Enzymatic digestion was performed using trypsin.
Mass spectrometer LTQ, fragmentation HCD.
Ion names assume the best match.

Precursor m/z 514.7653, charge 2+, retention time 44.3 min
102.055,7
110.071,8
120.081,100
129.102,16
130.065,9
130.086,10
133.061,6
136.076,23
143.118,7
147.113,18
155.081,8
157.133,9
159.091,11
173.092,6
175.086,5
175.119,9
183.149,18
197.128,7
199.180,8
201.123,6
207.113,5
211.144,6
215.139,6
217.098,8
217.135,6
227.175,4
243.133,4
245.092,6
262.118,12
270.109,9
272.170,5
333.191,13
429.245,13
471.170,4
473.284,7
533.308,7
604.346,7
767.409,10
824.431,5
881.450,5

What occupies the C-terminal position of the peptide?
Lysine (K)

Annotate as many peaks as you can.
147.113: y1, 333.191: y2, 533.308: y4, 604.346: y5, 767.409: y6, 881.450: y7, 262.118: b2, 129.102: y1-H2O, 130.086: y1-NH3, 429.245: y3-NH3, 245.092: b2-NH3, 201.123: internal SL, 120.081: imm F, 136.076: imm Y, 159.091: imm W

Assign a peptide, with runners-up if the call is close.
{"FNYASLWK": "99%"}

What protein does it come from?
Putative ABC1 protein At2g40090 (At2g40090, O04212), residues 367 to 374; the same sequence is also encoded elsewhere (other genes: 2).

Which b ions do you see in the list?
b2.